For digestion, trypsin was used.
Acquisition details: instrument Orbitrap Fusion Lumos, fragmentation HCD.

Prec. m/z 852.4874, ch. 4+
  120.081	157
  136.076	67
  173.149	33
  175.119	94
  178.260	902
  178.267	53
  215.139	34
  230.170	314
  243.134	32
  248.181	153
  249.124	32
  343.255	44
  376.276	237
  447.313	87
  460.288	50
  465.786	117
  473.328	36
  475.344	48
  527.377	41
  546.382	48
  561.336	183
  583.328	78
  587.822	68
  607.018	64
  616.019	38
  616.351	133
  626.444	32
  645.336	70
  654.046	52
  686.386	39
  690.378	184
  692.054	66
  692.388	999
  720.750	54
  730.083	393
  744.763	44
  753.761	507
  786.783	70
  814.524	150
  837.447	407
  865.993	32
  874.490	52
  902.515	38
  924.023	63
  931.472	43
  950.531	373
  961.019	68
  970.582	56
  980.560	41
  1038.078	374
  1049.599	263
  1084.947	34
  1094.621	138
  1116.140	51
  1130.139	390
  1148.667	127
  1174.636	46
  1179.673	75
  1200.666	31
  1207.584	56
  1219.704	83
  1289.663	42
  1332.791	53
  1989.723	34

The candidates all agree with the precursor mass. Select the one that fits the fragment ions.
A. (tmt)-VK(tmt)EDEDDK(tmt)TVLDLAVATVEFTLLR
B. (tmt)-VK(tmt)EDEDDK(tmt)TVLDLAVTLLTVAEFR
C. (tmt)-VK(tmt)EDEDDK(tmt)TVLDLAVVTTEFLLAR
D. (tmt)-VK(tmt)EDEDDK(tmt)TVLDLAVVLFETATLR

Choice D ((tmt)-VK(tmt)EDEDDK(tmt)TVLDLAVVLFETATLR).

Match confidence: almost certain
Assigned peaks: 120.081: F immonium, 175.119: y1, 215.139: int(TL), 230.170: tag ion, 460.288: y4, 465.786: b4++, 561.336: y5, 583.328: b9+++, 587.822: b6++, 616.351: b10+++, 645.336: b7++, 654.046: b11+++, 690.378: y6, 692.388: b12+++, 730.083: b13+++, 753.761: b14+++, 786.783: b15+++, 837.447: y7, 874.490: b9++, 924.023: b10++, 950.531: y8, 980.560: b11++, 1038.078: b12++, 1049.599: y9, 1094.621: b13++, 1130.139: b14++, 1148.667: y10, 1174.636: b6, 1179.673: b15++, 1219.704: y11, 1289.663: b7, 1332.791: y12